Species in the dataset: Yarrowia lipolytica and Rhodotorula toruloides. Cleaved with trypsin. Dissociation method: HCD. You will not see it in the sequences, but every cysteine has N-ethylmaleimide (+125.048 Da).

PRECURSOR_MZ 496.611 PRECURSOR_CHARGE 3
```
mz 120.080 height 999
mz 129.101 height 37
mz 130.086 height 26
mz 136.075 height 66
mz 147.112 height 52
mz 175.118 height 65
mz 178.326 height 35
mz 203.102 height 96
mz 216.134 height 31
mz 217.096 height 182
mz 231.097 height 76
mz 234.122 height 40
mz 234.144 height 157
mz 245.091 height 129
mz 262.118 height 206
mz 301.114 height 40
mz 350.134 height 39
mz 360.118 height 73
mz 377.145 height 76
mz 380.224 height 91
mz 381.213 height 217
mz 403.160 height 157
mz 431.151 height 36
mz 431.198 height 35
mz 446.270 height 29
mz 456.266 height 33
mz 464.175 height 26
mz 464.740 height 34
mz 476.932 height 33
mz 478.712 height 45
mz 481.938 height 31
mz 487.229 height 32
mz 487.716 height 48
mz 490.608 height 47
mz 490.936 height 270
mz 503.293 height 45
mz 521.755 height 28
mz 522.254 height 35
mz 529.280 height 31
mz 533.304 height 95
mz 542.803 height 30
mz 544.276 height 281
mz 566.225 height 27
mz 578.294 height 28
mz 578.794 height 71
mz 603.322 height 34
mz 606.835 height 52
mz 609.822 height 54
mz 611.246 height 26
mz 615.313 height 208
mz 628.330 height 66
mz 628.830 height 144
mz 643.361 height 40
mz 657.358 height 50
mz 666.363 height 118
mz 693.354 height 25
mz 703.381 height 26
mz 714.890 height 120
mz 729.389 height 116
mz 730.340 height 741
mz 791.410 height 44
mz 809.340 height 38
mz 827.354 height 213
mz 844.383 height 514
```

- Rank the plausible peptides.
  * RLWFRPEVQTR	99%

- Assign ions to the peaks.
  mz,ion
120.080,Imm-F
175.118,y1
380.224,b5^2
456.266,b3
490.608,p-18^3
490.936,p-17^3
503.293,y4
542.803,b8^2
606.835,b9^2
609.822,y9^2
615.313,y5-17
657.358,b10^2
666.363,y10^2
729.389,y6
Another precursor seems to contribute: FNDAYFSK [z=2] - y1 147.112, y2 234.144, b2 262.118, b3 377.145, y3 381.213, y4 544.276, b5 611.246, y6 730.340, y7 844.383